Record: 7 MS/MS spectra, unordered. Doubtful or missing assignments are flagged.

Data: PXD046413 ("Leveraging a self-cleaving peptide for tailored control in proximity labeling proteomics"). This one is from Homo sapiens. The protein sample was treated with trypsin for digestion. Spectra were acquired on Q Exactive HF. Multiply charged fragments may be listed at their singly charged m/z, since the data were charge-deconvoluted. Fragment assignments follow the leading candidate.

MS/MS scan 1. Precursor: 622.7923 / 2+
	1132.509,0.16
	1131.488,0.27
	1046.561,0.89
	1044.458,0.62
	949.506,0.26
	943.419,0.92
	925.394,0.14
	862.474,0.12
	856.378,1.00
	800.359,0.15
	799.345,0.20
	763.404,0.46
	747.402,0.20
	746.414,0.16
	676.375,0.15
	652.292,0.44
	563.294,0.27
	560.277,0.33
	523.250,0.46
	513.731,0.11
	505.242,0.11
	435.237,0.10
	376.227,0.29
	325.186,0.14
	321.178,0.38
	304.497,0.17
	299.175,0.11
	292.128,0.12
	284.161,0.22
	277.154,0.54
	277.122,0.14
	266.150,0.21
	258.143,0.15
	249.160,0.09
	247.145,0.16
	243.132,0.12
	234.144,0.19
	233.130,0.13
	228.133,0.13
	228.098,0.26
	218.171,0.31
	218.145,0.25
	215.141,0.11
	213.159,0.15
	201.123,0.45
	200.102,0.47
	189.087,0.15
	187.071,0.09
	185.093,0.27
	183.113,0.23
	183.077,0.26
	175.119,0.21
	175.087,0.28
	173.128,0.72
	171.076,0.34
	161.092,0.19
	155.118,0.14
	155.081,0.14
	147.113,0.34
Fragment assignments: {"147.113": "y(1) +K", "234.144": "y(2) +S", "321.178": "y(3) +S", "523.250": "y(4) +W[+15.9949]", "652.292": "y(5) +E", "856.378": "y(7) +GF", "943.419": "y(8) +S", "1044.458": "y(9) +T", "1131.488": "y(10) +S", "201.123": "b(2) +LS", "505.242": "y(4)-H2O", "925.394": "y(8)-H2O", "513.731": "y(9)-H2O++", "183.113": "b(2)-H2O", "284.161": "b(3)-H2O", "173.128": "a(2)", "161.092": "internal ST-CO", "171.076": "internal ST-H2O", "189.087": "internal ST", "292.128": "internal SGF"}
Candidate: LSTSGFEW[+15.9949]SSK 0.90
PTMs: oxidation on W8; Cleavages seen: 9 of 10; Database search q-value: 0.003; Taxon: Homo sapiens; Precursor neutral mass: 1243.570 Da

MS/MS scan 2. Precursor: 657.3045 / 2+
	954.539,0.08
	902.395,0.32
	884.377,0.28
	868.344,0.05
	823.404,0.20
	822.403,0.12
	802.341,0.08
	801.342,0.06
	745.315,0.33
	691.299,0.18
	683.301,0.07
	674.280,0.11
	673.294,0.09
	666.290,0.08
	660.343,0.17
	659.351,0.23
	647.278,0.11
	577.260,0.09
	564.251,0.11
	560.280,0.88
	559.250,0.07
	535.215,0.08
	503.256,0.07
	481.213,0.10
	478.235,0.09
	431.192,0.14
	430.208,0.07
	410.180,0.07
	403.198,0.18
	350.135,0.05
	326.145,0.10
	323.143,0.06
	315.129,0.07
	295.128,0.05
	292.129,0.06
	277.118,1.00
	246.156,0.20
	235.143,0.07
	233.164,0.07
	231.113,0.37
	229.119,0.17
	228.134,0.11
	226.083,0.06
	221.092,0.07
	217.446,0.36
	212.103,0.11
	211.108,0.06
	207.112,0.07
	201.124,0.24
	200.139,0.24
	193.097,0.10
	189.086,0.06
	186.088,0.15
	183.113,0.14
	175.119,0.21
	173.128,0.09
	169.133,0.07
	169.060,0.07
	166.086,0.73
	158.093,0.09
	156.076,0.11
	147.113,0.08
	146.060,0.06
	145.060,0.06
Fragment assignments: {"166.086": "y(1) +F", "295.128": "y(2) +E", "228.134": "b(2) +QV", "577.260": "b(5) +GYE", "691.299": "b(6) +N", "277.118": "y(2)-H2O", "211.108": "b(2)-NH3", "430.208": "b(4)-H2O", "431.192": "b(4)-NH3", "559.250": "b(5)-H2O", "673.294": "b(6)-H2O", "674.280": "b(6)-NH3", "745.315": "b(7)-NH3", "802.341": "b(8)-NH3", "902.395": "b(9)-H2O", "200.139": "a(2)", "315.129": "internal ENA", "350.135": "internal GYE"}
Candidate: QVGYENAGTVEF 0.90
PTMs: none; Cleavages seen: 5 of 11; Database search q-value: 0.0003; Taxon: Homo sapiens; Precursor neutral mass: 1312.594 Da

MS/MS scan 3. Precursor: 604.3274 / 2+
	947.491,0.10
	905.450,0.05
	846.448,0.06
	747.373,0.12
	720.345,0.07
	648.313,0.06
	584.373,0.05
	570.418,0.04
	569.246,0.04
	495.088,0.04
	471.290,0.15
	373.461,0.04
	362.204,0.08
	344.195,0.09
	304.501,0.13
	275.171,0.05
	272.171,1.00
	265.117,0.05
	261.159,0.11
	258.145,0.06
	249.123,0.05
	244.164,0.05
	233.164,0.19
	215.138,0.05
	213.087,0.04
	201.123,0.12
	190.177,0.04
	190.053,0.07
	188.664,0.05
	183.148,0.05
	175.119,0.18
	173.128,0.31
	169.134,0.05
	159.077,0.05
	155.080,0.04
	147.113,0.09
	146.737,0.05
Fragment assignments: {"175.119": "y(1) +R", "272.171": "y(2) +P", "648.313": "y(5) +AW[+3.9949]D", "747.373": "y(6) +V", "846.448": "y(7) +V", "947.491": "y(8) +T", "261.159": "b(2) +LF", "362.204": "b(3) +T", "344.195": "b(3)-H2O", "233.164": "a(2)", "173.128": "internal TV-CO", "201.123": "internal TV", "213.087": "internal DP", "249.123": "internal FT"}
Candidate: LFTVVAW[+3.9949]DPR 0.85
PTMs: oxidation to kynurenine on W7; Cleavages seen: 6 of 9; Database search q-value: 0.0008; Taxon: Homo sapiens; Precursor neutral mass: 1206.640 Da

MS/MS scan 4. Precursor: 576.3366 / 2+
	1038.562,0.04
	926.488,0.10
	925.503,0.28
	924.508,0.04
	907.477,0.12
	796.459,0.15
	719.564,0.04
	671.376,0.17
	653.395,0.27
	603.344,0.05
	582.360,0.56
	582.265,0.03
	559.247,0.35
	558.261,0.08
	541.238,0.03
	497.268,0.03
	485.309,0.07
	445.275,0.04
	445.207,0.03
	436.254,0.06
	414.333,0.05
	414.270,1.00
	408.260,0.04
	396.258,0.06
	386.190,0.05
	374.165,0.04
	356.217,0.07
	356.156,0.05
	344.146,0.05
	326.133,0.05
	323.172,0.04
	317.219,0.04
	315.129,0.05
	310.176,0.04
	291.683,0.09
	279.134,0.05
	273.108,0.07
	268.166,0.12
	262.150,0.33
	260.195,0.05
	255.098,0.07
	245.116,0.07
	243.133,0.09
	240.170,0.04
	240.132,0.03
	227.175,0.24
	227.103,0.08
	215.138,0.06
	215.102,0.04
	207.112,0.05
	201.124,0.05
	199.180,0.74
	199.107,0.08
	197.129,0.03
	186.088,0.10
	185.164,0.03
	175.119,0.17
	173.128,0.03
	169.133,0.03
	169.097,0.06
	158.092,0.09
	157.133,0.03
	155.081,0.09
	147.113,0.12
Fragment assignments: {"147.113": "y(1) +K", "260.195": "y(2) +I", "317.219": "y(3) +G", "414.270": "y(4) +P", "485.309": "y(5) +A", "582.360": "y(6) +P", "291.683": "y(6)++", "653.395": "y(7) +A", "796.459": "y(8) +E[+14.0157]", "925.503": "y(9) +E", "1038.562": "y(10) +I", "227.175": "b(2) +II", "356.217": "b(3) +E", "396.258": "y(4)-H2O", "907.477": "y(9)-H2O", "199.180": "a(2)", "155.081": "internal PG", "169.097": "internal AP", "215.102": "internal E[+14.0157]A", "215.138": "internal IE-CO", "240.132": "internal APA", "243.133": "internal IE", "255.098": "internal EE[+14.0157]-H2O", "268.166": "internal PGI", "273.108": "internal EE[+14.0157]", "323.172": "internal PAPG", "326.133": "internal EE[+14.0157]A-H2O", "344.146": "internal EE[+14.0157]A", "386.190": "internal IEE[+14.0157]", "436.254": "internal PAPGI"}
Candidate: IIEE[+14.0157]APAPGIK 0.90
PTMs: methylation on E4; Cleavages seen: 10 of 10; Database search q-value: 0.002; Taxon: Homo sapiens; Precursor neutral mass: 1150.659 Da

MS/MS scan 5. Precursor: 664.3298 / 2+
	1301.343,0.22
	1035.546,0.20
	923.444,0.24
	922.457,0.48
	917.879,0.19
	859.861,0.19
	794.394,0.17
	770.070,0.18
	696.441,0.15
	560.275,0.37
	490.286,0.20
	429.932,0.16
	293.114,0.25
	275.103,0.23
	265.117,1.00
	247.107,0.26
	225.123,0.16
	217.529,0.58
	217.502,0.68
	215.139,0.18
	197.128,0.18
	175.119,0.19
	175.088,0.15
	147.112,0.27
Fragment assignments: {"147.112": "y(1) +K", "490.286": "y(4) +TLE", "794.394": "y(6) +NW[+3.9949]", "922.457": "y(8) +GA", "1035.546": "y(9) +L", "293.114": "b(2) +EY", "275.103": "b(2)-H2O", "265.117": "a(2)", "197.128": "internal TL-H2O", "215.139": "internal TL"}
Candidate: EYLGANW[+3.9949]TLEK 0.85
PTMs: oxidation to kynurenine on W7; Cleavages seen: 5 of 10; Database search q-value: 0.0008; Taxon: Homo sapiens; Precursor neutral mass: 1326.645 Da

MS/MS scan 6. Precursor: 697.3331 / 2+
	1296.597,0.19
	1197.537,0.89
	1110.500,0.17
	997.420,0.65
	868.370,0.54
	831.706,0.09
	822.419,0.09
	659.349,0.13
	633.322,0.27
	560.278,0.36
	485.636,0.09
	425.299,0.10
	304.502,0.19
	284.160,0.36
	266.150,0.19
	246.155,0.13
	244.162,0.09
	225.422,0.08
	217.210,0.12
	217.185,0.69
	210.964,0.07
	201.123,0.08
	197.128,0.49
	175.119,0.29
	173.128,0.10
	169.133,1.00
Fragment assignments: {"175.119": "y(1) +R", "868.370": "y(7)", "997.420": "y(8) +E", "1110.500": "y(9) +I", "1197.537": "y(10) +S", "1296.597": "y(11) +V", "197.128": "b(2) +PV", "284.160": "b(3) +S", "266.150": "b(3)-H2O", "169.133": "a(2)", "173.128": "internal SI-CO", "201.123": "internal SI"}
Candidate: PVSIEGSEEYQR 0.99
PTMs: none; Cleavages seen: 6 of 11; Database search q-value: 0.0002; Taxon: Homo sapiens; Precursor neutral mass: 1392.652 Da

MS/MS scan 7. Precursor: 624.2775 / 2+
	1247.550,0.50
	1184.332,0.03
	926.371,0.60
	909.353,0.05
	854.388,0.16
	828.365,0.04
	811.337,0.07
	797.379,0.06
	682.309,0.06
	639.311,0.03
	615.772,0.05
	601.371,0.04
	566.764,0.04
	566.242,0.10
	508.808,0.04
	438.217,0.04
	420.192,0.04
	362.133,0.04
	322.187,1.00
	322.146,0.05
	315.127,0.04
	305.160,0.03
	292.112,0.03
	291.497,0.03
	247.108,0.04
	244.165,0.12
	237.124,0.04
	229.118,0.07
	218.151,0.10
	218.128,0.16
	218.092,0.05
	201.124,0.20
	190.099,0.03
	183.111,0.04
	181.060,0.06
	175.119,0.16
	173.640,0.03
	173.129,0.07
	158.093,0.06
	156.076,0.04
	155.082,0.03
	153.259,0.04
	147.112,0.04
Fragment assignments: -
Candidate: not identified
Precursor neutral mass: 1246.540 Da